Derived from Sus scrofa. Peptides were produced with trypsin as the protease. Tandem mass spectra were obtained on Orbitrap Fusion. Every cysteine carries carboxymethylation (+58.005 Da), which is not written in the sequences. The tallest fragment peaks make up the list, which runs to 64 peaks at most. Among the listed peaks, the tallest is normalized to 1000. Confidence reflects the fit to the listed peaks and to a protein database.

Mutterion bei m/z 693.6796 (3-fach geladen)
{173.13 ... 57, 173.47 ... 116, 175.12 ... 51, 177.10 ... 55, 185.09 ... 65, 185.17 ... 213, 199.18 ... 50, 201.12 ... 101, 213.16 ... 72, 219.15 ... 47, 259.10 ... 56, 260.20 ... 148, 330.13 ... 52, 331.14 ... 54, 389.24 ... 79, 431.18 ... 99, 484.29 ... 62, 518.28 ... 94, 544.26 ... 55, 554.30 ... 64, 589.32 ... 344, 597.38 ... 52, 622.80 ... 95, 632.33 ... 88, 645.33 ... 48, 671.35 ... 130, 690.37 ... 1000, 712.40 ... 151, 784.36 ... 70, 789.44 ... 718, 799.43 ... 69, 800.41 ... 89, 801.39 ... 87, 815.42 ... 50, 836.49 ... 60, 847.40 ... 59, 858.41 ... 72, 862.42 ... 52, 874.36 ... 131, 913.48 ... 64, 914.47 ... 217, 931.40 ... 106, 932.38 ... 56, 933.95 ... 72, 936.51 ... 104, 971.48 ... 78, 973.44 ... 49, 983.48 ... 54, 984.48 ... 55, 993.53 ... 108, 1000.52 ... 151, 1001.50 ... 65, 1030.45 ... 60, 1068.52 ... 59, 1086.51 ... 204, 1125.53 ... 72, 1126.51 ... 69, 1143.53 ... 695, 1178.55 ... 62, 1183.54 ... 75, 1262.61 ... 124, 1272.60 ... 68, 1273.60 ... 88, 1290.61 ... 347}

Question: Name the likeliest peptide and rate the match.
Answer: IVDRIDSDGDGFVTAEELK
Confidence in the match: very strong

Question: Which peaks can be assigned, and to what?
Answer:
| m/z | ion |
|---|---|
| 173.13 | internal VT-CO |
| 185.17 | a2 |
| 201.12 | internal VT |
| 213.16 | b2 |
| 259.10 | internal EE |
| 260.20 | y2 |
| 330.13 | internal AEE |
| 389.24 | y3 |
| 431.18 | internal IDSD |
| 484.29 | b4 |
| 518.28 | y4 |
| 589.32 | y5 |
| 597.38 | b5 |
| 690.37 | y6 |
| 712.40 | b6 |
| 789.44 | y7 |
| 799.43 | b7 |
| 914.47 | b8 |
| 933.95 | y17(2+) |
| 936.51 | y8 |
| 971.48 | b9 |
| 983.48 | y18(2+) |
| 993.53 | y9 |
| 1086.51 | b10 |
| 1125.53 | b11-H2O |
| 1126.51 | b11-NH3 |
| 1143.53 | b11 |
| 1262.61 | y12-H2O |
| 1272.60 | b12-H2O |
| 1273.60 | b12-H2O iso1 |
| 1290.61 | b12 |

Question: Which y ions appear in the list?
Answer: y2, y3, y4, y5, y6, y7, y8, y9, y17 and y18.

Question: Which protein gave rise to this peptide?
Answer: Reticulocalbin-1 (RCN1, A0A4X1SU18), residues 162 to 180 (other genes whose proteins hold it: 6).